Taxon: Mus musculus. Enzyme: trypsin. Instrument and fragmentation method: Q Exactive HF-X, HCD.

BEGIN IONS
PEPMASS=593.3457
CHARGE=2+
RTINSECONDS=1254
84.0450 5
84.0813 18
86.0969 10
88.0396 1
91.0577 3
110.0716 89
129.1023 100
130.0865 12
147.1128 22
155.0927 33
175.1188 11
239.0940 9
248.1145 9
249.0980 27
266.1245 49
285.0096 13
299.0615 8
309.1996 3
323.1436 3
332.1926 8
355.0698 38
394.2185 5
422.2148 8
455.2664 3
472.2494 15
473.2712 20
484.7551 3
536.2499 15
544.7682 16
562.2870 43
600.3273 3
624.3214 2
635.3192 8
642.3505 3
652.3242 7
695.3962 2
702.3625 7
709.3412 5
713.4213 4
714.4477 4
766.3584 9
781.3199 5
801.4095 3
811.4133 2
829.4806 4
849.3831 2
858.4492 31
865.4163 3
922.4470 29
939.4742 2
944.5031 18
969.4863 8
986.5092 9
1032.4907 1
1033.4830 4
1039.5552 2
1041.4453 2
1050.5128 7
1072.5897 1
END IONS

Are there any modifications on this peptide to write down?
No, none.

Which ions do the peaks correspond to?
{"147.1128": "y1", "473.2712": "y4", "714.4477": "y6", "829.4806": "y7", "944.5031": "y8", "1072.5897": "y9", "472.2494": "b4", "600.3273": "b5", "713.4213": "b6", "129.1023": "y1-18", "130.0865": "y1-17", "455.2664": "y4-18", "695.3962": "b6-18", "84.0450": "Q-17 immonium", "84.0813": "K-17 immonium", "86.0969": "L/I immonium", "88.0396": "D immonium"}

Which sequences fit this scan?
IKDDKLPTQK (confidence 99%)

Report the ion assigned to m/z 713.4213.
Ion: b6. m/z: 713.4213. Corresponds to the first 6 residues (IKDDKL), charge 1+.

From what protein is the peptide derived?
Telomere-associated protein RIF1 (Rif1, Q6PR54), residues 1443 to 1452.

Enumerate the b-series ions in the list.
b4, b5 and b6.

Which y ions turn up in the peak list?
y1, y4, y6, y7, y8 and y9.